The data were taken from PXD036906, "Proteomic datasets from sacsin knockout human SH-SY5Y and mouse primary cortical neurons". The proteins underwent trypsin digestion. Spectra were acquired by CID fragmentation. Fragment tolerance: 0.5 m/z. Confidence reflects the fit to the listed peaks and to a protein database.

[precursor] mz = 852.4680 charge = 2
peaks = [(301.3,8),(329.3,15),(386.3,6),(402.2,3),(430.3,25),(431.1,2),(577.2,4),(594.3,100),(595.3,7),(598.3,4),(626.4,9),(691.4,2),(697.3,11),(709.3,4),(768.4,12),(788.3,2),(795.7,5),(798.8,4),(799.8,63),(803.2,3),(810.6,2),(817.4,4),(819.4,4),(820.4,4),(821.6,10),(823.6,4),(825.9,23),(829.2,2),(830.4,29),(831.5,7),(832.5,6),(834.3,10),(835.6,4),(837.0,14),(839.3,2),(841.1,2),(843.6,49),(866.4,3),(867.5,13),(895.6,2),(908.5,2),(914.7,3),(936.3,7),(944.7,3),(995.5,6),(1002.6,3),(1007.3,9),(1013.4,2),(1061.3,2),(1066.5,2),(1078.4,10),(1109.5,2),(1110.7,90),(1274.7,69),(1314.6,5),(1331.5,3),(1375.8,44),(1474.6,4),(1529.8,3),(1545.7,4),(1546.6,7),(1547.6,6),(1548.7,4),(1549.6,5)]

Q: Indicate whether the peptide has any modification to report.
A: Yes. The peptide carries the following: a TMT 6/10/11-plex tag on the N-terminus.

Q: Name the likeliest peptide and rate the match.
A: [+229.1629]-VTPVAAVQDGFTNR
Confidence: 99%

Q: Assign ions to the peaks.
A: 301.3 -> a1, 329.3 -> b1, 402.2 -> a2, 430.3 -> b2, 431.1 -> b2 iso1, 577.2 -> y5-NH3, 594.3 -> y5, 595.3 -> y5 iso1, 598.3 -> a4, 626.4 -> b4, 697.3 -> b5, 709.3 -> y6, 768.4 -> b6, 819.4 -> y7-H2O, 820.4 -> y7-NH3, 843.6 -> prec-H2O++, 867.5 -> b7, 936.3 -> y8, 995.5 -> b8, 1007.3 -> y9, 1078.4 -> y10, 1110.7 -> b9, 1274.7 -> y12, 1314.6 -> b11, 1375.8 -> y13, 1529.8 -> b13

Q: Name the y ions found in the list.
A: y5, y6, y8, y9, y10, y12 and y13.

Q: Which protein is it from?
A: Secretogranin-3 (Scg3, P47867), residues 233 to 246.

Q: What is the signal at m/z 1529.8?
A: The peak at m/z 1529.8 is assigned to b13, which represents the first 13 residues (VTPVAAVQDGFTN), charge 1+.

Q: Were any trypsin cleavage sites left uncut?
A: Count: 0.